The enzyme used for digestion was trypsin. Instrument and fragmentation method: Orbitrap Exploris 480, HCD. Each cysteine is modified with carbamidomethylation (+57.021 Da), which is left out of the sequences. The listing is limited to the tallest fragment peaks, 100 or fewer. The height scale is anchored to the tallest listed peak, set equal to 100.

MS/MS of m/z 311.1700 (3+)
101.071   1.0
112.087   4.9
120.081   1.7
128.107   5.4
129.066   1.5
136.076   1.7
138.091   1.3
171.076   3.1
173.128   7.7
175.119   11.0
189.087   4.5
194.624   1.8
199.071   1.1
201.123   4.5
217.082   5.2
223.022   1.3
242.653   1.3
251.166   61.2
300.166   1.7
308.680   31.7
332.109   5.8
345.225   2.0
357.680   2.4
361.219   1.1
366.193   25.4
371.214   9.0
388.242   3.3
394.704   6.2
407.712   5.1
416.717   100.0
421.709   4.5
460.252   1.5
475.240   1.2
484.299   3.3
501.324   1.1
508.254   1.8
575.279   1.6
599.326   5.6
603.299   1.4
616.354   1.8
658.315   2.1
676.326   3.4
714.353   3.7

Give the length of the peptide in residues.
Length: 8 residues.

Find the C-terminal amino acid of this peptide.
Arginine, symbol R.

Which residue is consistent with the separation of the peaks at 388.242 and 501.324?
gap=113.082; residue=leucine or isoleucine (L/I); residue mass=113.084

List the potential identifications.
1. VTDDIGRR, probability 0.99

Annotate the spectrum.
{"y1": 175.119, "y3": 388.242, "y3²⁺": 194.624, "y4": 501.324, "y4²⁺": 251.166, "y5": 616.354, "y5²⁺": 308.680, "y6²⁺": 366.193, "y7²⁺": 416.717, "b2": 201.123, "y3-NH3": 371.214, "y4-NH3": 484.299, "y4-NH3²⁺": 242.653, "y5-NH3": 599.326, "y5-NH3²⁺": 300.166, "y6-NH3": 714.353, "y6-NH3²⁺": 357.680, "y7-H2O²⁺": 407.712, "a2": 173.128, "int(TD-CO)": 189.087, "int(TD-H2O)": 199.071, "int(TD)": 217.082, "int(TDD)": 332.109, "immonium R-NH3": 112.087}

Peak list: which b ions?
b2.

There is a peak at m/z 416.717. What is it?
For m/z 416.717, the assignment is y7²⁺: the last 7 residues (TDDIGRR), charge 2+.